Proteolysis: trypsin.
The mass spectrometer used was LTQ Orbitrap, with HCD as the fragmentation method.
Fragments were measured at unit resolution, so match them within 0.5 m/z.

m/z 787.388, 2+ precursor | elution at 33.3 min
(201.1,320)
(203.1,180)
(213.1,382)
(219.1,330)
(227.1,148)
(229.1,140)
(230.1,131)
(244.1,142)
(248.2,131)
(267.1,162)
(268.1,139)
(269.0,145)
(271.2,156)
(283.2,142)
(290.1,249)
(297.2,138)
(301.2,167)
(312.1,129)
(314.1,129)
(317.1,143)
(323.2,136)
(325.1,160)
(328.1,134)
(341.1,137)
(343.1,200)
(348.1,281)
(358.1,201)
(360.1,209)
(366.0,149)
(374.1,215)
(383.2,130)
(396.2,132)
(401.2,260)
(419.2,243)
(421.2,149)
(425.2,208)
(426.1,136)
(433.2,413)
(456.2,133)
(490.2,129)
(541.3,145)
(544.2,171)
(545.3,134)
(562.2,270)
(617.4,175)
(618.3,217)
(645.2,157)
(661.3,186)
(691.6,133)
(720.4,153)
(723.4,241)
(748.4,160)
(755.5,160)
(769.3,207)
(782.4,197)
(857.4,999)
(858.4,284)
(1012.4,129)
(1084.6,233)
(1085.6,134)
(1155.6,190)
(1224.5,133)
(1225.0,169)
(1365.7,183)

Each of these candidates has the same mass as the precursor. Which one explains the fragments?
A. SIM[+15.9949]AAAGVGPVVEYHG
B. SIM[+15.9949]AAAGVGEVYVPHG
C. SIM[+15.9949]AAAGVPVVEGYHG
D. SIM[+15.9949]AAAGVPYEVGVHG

Answer: C
Matches (b and y ions) = 9 for A, 9 for B, 13 for C and 10 for D.

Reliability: 0.99
Interpreted peaks: b2 at 201.1, y2 at 213.1, b3 at 348.1, y3-H2O at 358.1, b4-H2O at 401.2, b4 at 419.2, y4 at 433.2, b5 at 490.2, y5-H2O or b6-NH3 at 544.2, y5 at 562.2, b7 at 618.3, y6 at 661.3, y8 at 857.4, y8 iso1 at 858.4, b11 at 1012.4, y11 at 1084.6, y11 iso1 at 1085.6, y12 at 1155.6